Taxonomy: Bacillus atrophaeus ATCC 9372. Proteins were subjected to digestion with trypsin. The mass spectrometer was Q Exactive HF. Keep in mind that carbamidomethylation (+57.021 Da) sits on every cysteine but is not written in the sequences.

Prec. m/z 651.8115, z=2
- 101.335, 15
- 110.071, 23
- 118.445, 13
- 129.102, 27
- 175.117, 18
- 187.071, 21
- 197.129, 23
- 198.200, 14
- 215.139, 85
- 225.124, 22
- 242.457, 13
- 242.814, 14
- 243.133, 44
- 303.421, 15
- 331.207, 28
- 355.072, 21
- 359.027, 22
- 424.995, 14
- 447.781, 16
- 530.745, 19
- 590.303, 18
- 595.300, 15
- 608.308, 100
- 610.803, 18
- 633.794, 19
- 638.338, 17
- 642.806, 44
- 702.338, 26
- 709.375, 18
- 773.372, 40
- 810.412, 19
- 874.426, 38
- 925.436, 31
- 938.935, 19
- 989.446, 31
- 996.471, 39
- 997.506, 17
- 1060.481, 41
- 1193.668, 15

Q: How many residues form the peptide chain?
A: Its length is 12 residues.

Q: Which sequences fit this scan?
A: ELADTASM[Oxidation]HGVR
ID confidence: 99%
Alternative assignments: none

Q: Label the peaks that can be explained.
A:
- 175.117: y1
- 331.207: y3
- 702.338: y6
- 773.372: y7
- 874.426: y8
- 989.446: y9
- 1060.481: y10
- 530.745: y10^2
- 243.133: b2
- 638.338: y6-64
- 709.375: y7-64
- 225.124: b2-18
- 215.139: a2
- 642.806: p-18^2
- 187.071: int(AD)
- 110.071: imm. H

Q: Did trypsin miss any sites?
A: No, none.

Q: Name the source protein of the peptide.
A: Bifunctional cytochrome P450/NADPH--P450 reductase (BATR1942_01195, A0ABN3Z921), residues 510 to 521.